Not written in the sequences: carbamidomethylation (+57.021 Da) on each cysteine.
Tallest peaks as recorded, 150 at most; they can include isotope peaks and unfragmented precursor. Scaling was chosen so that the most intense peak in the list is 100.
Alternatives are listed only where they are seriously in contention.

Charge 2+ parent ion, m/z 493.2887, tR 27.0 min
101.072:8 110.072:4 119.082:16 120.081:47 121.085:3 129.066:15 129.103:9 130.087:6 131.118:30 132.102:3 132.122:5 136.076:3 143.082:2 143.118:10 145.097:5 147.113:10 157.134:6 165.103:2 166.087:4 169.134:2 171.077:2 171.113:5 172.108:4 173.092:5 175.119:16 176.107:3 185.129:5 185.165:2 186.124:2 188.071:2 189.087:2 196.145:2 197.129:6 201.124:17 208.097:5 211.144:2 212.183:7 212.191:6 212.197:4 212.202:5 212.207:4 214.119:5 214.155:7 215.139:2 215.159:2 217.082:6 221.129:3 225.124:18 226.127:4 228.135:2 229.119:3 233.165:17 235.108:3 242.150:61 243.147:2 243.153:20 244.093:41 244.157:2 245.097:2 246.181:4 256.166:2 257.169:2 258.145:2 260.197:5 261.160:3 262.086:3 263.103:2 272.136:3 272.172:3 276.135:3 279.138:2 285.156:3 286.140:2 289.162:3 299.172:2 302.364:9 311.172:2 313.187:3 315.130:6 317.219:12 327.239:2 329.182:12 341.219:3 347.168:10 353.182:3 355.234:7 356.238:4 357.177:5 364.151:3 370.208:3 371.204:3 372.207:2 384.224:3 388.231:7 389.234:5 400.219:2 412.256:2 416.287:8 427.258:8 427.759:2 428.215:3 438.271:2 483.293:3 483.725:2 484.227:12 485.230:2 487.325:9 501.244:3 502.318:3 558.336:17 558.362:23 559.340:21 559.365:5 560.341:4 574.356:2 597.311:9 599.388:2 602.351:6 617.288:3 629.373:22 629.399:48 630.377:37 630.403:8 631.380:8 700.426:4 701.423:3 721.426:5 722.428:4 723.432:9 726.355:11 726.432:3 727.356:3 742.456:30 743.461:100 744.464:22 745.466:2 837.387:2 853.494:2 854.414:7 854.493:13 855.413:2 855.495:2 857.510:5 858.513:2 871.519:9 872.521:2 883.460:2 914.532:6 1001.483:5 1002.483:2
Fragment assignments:
| m/z | ion |
|---|---|
| 147.113 | y1 +K |
| 260.197 | y2 +L |
| 317.219 | y3 +G |
| 416.287 | y4 +V |
| 487.325 | y5 +A |
| 558.362 | y6 +A |
| 629.399 | y7 +A |
| 857.510 | y9 +DI |
| 914.532 | y10 +G |
| 129.066 | b2 +AG |
| 244.093 | b3 +D |
| 357.177 | b4 +I |
| 428.215 | b5 +A |
| 129.103 | y1-H2O |
| 130.087 | y1-NH3 |
| 101.072 | a2 |
| 329.182 | a4 |
| 400.219 | a5 |
| 214.119 | internal AAA |
| 228.135 | internal AVG |
| 256.166 | internal IAA |
| 286.140 | internal GDI |
| 299.172 | internal AAVG |
| 313.187 | internal AAAV |
| 341.219 | internal AVGL |
| 245.097 | b3 isotope |
| 559.365 | y6 isotope |
| 630.403 | y7 isotope |
| 858.513 | y9 isotope |
Best match: AGDIAAAVGLK
Assignment confidence: confident
Modified residues: none | Calculated monoisotopic mass: 984.5604 Da | Error: +2.5 ppm | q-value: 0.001 | Taxon: Legionella pneumophila | Order taken from the database: none
Looks chimeric with: IQLAGIVNR, charge 2, m/z 492.30; its peaks: y1 175.119, b2 242.150, y2 289.162, b3 355.234, y3 388.231, b5 483.293, y5 558.336, y6 629.373, y7 742.456

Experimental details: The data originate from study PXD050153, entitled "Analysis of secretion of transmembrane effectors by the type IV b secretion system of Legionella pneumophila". Organism: Legionella pneumophila. Enzyme: trypsin. Setup: Q Exactive, HCD.